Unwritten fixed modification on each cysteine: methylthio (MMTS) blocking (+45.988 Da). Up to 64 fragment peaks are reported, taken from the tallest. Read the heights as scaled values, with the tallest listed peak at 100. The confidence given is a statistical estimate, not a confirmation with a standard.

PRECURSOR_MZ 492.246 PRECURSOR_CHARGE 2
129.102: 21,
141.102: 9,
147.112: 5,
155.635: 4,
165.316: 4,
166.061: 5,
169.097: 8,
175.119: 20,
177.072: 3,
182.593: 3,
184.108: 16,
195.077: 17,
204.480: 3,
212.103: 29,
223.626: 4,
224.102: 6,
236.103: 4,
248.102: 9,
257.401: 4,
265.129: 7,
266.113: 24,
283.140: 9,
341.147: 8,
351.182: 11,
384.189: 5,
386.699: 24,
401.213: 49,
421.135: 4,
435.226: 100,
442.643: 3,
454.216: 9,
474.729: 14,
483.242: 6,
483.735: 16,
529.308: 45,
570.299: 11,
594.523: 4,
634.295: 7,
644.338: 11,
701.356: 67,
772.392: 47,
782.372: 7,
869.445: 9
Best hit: NPAGDKPER (0.99)
Modified residues: none | Formula: C40H66N14O15 | Explained intensity: 80% | From protein: RRM domain-containing protein (Mp_3g24820, A0AAF6B4H0) | Location: 271-279 | Organism: Marchantia polymorpha | Observed mass: 982.477 Da | Residues the ladder does not order: P7-E8
Ions assigned:
- y1, 175.119
- y3, 401.213
- y4, 529.308
- y5, 644.338
- y6, 701.356
- y6(2+), 351.182
- y7, 772.392
- y7(2+), 386.699
- y8, 869.445
- y8(2+), 435.226
- b2, 212.103
- b3, 283.140
- y3-17, 384.189
- b2-17, 195.077
- b3-18, 265.129
- b3-17, 266.113
- a2, 184.108
- precursor-18(2+), 483.242
- precursor-17(2+), 483.735
- internal PA-28, 141.102
- internal PA, 169.097
- internal PAGD, 341.147

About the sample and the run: The material is from Marchantia polymorpha. The digest was prepared with trypsin. Instrument and fragmentation method: Orbitrap Exploris 480, HCD.